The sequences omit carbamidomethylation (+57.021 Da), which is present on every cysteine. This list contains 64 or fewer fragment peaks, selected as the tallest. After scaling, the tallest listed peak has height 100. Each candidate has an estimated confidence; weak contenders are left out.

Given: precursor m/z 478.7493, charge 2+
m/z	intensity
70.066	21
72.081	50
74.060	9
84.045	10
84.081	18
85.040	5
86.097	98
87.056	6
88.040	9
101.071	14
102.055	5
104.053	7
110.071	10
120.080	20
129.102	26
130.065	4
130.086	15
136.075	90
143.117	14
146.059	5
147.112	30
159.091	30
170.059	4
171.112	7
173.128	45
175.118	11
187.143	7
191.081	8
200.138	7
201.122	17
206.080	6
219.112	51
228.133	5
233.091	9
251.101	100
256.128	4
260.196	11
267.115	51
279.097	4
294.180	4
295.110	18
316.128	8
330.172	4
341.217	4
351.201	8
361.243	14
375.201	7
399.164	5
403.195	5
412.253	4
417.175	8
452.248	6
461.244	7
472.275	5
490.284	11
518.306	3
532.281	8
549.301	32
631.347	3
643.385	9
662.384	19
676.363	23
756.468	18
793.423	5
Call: YMLPTGFK
ID confidence: 0.99
PTMs: none
Chemical formula: C46H69N9O11S
Calculated monoisotopic mass: 955.4837 Da
Matched intensity: 45%
Organism: Sparus aurata
Order not fixed by the main ion series: none
Fragment matches:
  147.112 y1 +K
  294.180 y2 +F
  351.201 y3 +G
  452.248 y4 +T
  549.301 y5 +P
  662.384 y6 +L
  793.423 y7 +M
  295.110 b2 +YM
  129.102 y1-H2O
  130.086 y1-NH3
  267.115 a2
  256.128 int(PTG)
  403.195 int(PTGF)
  70.066 imm(P)
  74.060 imm(T)
  84.081 imm(K-NH3)
  86.097 imm(L/I)
  104.053 imm(M)
  120.080 imm(F)
  136.075 imm(Y)

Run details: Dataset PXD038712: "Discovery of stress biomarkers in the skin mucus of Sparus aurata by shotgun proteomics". Sample: Sparus aurata. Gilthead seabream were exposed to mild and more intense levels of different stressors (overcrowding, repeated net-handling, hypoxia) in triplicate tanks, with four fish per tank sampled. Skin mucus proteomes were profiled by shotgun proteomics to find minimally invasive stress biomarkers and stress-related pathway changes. Recorded for this sample: material: skin mucus; treatment: hypoxia. Digestion of the proteins employed trypsin. For these measurements the instrument was Q Exactive.